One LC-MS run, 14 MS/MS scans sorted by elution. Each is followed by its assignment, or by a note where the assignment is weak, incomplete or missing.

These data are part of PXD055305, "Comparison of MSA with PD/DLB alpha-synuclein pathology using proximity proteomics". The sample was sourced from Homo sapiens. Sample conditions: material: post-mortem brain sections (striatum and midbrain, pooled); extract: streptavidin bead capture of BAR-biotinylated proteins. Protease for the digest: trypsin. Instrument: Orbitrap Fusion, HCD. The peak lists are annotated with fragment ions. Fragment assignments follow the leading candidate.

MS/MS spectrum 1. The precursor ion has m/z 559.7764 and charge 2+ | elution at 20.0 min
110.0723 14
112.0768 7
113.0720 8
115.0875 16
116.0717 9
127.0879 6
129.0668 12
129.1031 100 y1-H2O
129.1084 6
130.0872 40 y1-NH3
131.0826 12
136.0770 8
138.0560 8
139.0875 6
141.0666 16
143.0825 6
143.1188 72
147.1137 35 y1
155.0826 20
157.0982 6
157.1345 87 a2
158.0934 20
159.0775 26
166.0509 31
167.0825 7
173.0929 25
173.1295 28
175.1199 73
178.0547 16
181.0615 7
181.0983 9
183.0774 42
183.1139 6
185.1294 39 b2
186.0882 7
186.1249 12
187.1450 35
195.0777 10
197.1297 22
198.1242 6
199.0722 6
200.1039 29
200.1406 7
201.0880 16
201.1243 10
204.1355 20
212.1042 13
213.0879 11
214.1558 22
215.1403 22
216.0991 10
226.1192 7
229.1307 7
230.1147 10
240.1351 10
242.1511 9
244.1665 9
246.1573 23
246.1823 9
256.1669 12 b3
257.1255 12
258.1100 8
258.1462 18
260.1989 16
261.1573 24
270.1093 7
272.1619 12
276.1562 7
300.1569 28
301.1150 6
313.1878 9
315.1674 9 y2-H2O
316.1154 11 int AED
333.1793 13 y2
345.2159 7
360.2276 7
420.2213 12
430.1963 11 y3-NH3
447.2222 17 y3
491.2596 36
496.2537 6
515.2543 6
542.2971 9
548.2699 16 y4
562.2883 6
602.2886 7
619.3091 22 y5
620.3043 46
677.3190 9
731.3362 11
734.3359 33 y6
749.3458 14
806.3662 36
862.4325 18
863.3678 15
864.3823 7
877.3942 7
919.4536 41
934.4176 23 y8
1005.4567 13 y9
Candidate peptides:
  LAAEDATNE[+57.0215]K | 0.75

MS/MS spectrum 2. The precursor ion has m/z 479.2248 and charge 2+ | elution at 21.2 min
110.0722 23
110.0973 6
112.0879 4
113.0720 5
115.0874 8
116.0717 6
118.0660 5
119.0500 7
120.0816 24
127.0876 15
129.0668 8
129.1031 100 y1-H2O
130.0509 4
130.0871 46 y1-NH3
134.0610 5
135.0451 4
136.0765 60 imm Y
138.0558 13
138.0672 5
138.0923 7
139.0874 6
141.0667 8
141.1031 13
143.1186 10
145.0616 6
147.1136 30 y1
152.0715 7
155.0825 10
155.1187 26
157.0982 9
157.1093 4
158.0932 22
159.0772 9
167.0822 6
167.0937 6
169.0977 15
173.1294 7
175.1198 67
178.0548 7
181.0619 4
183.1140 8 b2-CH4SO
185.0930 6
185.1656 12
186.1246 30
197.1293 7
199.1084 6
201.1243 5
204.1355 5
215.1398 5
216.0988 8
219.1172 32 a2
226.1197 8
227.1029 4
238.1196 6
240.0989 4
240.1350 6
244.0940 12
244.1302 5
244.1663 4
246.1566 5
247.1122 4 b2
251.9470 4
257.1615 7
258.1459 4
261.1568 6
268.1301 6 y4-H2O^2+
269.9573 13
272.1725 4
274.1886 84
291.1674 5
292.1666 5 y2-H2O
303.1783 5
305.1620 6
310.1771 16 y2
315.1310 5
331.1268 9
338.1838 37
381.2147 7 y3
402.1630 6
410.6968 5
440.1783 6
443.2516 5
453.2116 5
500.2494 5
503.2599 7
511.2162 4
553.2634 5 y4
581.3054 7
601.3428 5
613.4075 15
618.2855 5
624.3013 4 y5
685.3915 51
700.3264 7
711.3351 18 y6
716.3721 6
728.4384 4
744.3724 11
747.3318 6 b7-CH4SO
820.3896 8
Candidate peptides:
  M[+15.9949]VSAD[+57.0215]AYK | 0.75

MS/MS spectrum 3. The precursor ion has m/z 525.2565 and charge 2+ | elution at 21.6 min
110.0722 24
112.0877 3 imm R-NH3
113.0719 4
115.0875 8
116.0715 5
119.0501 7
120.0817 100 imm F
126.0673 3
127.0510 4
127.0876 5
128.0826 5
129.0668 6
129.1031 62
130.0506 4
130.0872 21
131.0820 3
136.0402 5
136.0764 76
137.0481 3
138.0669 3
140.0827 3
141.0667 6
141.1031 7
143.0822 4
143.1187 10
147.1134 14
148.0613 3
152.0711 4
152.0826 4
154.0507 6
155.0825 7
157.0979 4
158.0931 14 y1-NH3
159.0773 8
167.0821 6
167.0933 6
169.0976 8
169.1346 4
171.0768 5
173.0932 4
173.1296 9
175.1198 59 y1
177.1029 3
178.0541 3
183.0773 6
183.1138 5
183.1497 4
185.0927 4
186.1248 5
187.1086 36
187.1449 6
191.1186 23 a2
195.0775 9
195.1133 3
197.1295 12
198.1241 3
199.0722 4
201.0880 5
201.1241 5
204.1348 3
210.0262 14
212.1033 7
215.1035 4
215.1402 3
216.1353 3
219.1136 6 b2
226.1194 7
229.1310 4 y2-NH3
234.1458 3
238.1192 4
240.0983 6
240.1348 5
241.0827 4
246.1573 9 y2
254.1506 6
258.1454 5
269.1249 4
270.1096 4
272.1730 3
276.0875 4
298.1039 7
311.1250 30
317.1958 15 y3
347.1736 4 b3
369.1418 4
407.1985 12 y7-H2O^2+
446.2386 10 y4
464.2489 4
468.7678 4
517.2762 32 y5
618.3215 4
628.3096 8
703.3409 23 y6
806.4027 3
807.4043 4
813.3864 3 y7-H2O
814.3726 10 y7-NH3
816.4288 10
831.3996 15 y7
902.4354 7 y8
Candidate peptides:
  FAQE[+57.0215]AEAAR | 0.90
Elemental formula: C44H68N14O16; Monoisotopic mass: 1048.4938 Da; Explained intensity: 35%; Taxon: Homo sapiens

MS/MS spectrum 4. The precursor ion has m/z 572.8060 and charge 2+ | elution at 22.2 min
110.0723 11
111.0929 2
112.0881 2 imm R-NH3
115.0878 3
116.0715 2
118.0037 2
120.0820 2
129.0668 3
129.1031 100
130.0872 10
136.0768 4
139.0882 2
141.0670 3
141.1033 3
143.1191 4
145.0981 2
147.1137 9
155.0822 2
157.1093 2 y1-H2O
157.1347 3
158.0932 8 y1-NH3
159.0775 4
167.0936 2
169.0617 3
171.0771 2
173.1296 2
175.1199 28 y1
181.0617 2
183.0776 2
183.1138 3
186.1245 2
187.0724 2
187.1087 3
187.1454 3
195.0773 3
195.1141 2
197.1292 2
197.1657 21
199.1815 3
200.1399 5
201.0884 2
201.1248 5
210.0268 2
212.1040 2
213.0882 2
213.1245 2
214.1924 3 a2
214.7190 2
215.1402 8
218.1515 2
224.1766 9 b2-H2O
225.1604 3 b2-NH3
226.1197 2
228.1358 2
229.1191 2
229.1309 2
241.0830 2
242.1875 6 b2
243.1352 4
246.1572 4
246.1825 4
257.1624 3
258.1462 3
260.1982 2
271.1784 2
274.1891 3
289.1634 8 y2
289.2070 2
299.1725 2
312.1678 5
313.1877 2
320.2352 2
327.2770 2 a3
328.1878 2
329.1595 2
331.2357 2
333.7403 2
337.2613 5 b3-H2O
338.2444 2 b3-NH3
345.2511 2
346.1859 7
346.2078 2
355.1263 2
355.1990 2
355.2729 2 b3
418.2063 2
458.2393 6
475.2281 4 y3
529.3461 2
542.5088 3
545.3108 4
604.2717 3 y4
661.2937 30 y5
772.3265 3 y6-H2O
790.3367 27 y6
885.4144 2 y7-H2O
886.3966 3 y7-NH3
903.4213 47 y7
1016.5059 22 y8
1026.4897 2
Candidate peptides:
  KLLEGEE[+57.0215]NR | 0.45
  KLLEGE[+57.0215]ENR | 0.15

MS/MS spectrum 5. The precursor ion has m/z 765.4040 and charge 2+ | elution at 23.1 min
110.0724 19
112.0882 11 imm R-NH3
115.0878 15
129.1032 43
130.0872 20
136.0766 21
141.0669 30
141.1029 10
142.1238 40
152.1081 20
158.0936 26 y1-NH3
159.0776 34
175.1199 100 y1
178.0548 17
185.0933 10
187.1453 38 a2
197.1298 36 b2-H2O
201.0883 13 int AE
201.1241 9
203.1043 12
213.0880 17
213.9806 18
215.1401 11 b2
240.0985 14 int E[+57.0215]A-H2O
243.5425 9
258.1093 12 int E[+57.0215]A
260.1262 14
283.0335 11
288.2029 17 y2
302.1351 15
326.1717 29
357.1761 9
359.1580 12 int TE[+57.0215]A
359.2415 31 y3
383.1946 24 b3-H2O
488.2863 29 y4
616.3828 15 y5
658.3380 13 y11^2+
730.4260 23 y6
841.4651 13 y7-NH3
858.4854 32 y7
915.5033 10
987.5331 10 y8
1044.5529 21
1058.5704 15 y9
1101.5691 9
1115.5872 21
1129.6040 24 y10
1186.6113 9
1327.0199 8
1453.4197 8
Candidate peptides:
  LTE[+57.0215]AAEQNKEAIR | 0.60
  LTEAAE[+57.0215]QNKEAIR | 0.15

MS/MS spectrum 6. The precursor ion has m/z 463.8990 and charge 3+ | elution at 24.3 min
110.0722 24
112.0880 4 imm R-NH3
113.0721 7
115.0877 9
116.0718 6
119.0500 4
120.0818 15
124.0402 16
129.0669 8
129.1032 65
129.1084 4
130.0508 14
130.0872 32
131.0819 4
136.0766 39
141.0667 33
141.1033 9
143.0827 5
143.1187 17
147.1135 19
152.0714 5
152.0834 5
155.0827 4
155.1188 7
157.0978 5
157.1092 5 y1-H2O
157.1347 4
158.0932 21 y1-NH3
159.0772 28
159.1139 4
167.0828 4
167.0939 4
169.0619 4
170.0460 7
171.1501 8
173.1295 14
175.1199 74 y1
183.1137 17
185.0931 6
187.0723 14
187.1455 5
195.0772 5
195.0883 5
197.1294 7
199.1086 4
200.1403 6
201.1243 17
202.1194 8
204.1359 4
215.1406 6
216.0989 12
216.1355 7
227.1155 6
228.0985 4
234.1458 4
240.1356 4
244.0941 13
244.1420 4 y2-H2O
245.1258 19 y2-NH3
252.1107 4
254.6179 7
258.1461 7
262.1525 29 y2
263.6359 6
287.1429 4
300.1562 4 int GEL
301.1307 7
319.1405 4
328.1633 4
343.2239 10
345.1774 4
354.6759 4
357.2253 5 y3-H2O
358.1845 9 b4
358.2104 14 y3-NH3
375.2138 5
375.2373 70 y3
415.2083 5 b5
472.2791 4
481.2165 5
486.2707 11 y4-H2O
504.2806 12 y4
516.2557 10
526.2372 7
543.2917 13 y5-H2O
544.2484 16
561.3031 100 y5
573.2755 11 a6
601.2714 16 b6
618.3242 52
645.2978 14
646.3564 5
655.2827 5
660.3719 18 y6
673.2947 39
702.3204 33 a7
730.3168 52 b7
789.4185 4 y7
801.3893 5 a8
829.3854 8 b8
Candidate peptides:
  GGSRGE[+57.0215]EVGELSR | 0.40
  GGSRGEE[+57.0215]VGELSR | 0.20
  [+57.0215]-GGSRGEEVGELSR | 0.15

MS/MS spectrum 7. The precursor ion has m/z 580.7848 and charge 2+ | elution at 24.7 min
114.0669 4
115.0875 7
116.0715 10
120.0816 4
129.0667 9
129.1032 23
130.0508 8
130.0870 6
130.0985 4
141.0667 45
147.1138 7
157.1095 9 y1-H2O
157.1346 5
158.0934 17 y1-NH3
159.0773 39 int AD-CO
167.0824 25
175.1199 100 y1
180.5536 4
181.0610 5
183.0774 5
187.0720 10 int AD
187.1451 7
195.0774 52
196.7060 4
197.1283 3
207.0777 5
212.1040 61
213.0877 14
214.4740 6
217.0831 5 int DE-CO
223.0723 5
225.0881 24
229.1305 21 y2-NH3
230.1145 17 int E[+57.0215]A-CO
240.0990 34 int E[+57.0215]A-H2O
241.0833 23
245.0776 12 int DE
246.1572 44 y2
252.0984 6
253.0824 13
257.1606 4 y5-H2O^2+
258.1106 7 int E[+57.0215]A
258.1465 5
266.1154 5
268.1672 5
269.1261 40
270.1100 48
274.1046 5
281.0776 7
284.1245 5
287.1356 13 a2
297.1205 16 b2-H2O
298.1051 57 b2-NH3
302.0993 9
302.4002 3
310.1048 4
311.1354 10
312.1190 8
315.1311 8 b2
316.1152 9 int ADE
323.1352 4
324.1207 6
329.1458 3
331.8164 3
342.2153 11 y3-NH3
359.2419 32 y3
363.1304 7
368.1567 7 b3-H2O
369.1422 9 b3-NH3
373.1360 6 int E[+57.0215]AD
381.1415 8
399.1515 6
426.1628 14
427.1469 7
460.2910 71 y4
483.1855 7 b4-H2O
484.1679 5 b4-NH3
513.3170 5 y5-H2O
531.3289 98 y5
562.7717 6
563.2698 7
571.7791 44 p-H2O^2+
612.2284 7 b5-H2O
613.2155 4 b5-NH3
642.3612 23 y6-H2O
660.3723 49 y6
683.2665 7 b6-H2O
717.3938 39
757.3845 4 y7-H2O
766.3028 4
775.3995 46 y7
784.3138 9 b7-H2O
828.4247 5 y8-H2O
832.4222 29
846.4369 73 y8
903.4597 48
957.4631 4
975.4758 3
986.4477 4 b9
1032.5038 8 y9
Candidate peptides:
  QE[+57.0215]ADEATLAR | 0.60
  QEAD[+57.0215]EATLAR | 0.10

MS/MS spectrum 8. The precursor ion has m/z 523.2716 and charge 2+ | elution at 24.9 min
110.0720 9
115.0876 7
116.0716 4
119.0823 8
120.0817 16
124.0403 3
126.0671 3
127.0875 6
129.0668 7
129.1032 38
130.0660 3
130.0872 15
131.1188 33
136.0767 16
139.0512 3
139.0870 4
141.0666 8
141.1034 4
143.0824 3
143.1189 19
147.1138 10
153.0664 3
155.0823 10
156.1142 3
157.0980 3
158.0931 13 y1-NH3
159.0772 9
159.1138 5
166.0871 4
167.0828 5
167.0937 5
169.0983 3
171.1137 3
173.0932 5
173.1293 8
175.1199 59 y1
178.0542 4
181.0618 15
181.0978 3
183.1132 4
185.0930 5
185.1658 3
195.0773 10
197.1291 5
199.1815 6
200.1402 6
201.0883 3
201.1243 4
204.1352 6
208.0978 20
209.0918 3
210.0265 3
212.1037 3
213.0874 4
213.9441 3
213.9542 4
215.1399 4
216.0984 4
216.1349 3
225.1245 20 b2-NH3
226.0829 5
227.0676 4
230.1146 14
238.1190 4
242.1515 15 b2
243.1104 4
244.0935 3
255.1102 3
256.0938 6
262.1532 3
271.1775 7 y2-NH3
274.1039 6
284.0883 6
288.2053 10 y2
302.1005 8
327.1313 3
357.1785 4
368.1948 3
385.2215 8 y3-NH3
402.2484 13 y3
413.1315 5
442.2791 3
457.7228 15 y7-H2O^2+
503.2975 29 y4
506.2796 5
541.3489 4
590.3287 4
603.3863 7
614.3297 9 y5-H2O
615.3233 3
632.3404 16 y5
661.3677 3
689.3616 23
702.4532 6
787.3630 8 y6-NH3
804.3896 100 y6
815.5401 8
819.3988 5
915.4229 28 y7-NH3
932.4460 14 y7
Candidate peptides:
  LQD[+57.0215]ETNLR | 0.60
  LQDE[+57.0215]TNLR | 0.15

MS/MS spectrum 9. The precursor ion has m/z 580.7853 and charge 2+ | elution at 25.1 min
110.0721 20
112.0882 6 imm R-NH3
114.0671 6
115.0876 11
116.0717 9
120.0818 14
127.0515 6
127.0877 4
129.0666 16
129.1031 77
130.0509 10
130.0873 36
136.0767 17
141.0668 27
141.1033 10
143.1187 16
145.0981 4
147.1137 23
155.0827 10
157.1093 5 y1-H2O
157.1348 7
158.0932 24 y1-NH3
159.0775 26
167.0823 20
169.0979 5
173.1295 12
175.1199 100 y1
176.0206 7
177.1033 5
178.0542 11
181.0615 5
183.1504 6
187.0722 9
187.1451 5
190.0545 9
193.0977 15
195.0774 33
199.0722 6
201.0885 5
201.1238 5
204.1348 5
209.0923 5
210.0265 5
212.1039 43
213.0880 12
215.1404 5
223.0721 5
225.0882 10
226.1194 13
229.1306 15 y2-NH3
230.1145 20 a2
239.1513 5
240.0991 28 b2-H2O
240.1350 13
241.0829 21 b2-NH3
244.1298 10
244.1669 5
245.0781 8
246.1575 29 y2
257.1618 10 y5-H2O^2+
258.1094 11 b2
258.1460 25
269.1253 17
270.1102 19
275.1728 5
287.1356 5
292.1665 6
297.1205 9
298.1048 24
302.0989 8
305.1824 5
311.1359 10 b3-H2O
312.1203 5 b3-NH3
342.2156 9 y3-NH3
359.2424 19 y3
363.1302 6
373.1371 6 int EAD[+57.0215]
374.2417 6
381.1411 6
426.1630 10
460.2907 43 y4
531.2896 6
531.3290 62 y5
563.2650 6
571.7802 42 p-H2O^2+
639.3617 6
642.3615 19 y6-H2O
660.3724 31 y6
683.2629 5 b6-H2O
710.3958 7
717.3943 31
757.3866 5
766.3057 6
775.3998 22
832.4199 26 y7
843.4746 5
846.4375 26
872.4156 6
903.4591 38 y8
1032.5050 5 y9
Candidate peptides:
  QEAD[+57.0215]EATLAR | 0.45
  QEADE[+57.0215]ATLAR | 0.25

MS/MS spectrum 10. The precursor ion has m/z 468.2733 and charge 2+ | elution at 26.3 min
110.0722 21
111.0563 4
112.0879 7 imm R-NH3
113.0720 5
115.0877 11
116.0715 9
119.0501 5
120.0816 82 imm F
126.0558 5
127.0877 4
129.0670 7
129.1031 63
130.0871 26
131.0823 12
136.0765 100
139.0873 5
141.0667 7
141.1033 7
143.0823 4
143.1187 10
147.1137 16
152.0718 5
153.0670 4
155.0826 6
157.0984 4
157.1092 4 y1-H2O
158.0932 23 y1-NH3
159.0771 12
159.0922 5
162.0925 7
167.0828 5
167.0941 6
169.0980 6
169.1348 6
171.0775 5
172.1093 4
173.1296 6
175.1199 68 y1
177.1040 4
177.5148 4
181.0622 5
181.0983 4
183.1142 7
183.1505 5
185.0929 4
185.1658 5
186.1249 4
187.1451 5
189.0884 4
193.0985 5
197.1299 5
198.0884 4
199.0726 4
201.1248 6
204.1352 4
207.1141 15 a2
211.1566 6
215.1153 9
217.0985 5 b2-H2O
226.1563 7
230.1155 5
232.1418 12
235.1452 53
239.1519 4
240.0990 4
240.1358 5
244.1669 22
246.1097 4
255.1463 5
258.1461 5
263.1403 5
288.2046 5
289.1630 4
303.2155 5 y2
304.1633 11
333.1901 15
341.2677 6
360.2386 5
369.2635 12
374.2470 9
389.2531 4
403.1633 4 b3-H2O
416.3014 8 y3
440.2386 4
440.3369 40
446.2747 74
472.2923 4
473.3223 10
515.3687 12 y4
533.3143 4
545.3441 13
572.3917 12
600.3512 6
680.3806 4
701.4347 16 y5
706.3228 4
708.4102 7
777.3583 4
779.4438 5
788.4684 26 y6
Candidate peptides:
  FSE[+57.0215]VLKR | 0.70

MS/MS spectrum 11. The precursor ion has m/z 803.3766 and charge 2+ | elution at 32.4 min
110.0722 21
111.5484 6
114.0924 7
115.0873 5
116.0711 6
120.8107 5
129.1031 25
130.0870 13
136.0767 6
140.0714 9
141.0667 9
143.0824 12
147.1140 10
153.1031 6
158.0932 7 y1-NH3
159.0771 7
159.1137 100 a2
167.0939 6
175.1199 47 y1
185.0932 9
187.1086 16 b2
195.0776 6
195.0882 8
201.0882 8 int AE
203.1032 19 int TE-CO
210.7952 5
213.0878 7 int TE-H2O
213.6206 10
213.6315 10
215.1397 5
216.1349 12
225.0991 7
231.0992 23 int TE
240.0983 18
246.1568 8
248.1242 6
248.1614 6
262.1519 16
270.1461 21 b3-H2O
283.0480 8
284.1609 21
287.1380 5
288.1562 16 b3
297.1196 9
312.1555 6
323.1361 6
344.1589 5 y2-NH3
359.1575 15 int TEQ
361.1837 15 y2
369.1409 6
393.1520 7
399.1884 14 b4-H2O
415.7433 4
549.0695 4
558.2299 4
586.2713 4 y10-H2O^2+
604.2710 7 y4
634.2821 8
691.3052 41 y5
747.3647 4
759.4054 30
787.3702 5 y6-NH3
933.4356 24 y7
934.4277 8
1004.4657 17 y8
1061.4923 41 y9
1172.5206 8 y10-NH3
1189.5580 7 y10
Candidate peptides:
  SVTEQGAELSNEE[+57.0215]R | 0.70

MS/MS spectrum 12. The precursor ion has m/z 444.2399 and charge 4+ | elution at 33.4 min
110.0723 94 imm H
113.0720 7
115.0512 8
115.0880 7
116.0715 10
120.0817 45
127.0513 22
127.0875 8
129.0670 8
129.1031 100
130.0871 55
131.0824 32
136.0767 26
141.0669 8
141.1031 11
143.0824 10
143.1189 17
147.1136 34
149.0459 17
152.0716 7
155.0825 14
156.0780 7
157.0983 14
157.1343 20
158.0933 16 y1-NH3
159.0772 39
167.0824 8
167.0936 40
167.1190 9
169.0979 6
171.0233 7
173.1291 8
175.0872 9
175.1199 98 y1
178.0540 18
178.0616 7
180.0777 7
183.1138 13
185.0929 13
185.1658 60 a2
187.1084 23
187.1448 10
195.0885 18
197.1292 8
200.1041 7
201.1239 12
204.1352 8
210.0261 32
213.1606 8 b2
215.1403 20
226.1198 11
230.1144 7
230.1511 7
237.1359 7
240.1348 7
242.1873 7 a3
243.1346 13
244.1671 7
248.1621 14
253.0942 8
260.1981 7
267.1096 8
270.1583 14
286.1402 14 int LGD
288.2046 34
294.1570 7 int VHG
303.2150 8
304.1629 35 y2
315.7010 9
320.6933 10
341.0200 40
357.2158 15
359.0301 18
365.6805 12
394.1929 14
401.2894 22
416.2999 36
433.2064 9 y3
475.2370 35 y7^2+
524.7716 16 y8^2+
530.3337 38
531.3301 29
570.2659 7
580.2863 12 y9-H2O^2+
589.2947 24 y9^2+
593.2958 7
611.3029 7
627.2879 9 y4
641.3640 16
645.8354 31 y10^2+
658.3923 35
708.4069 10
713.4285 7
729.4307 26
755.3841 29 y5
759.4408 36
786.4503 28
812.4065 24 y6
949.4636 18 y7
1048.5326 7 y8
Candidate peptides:
  VLGDVIEVHGKH[+57.0215]EER | 0.55
  VLGDVIEVHGK[+57.0215]HEER | 0.10
  VLGDVIEVH[+57.0215]GKHEER | 0.05

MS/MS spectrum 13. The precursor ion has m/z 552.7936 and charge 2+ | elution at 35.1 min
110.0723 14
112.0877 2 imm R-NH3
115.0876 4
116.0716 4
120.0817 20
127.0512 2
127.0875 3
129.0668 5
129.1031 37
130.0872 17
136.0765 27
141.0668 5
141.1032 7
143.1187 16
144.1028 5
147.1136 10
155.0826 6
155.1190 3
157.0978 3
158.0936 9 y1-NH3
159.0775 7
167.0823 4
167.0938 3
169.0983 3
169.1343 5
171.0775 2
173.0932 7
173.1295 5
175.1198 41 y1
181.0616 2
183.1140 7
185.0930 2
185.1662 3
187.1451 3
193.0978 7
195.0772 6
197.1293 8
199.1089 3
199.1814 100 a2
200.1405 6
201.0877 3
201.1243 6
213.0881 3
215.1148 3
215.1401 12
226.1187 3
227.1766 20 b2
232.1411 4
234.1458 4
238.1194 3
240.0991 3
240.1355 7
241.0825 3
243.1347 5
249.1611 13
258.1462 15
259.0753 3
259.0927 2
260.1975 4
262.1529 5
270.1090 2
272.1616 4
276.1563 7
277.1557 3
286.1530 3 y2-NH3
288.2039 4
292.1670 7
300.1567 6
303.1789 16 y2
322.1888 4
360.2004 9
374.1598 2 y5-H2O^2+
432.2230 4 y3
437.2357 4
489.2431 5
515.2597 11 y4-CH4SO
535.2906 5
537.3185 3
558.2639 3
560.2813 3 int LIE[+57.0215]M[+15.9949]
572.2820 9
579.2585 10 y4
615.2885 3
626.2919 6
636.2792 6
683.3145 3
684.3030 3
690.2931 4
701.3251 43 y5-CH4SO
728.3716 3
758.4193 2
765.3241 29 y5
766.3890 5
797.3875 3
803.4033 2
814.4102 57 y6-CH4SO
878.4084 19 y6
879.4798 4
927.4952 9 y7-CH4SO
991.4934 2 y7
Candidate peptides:
  LLIE[+57.0215]M[+15.9949]EQR | 0.45
  LLIEM[+15.9949]E[+57.0215]QR | 0.30

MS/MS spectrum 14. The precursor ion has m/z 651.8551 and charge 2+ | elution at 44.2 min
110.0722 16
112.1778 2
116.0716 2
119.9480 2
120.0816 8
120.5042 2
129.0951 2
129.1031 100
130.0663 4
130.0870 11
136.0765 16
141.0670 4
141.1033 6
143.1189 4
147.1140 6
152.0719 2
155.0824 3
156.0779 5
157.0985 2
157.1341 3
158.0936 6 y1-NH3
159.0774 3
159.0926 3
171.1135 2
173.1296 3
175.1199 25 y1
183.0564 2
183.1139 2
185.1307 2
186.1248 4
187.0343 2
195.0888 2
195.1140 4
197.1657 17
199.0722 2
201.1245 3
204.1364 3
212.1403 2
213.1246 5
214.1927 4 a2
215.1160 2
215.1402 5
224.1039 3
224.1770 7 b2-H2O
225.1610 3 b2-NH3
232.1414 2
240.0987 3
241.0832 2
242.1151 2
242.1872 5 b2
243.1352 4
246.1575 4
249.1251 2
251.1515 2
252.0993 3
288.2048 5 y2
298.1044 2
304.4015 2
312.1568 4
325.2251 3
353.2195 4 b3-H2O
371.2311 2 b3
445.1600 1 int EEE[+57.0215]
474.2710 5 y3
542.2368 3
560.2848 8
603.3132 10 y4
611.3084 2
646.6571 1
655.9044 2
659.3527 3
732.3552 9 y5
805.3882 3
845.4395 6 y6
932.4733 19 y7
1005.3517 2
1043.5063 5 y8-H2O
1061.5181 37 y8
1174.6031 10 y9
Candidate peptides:
  KIESLEEE[+57.0215]IR | 0.70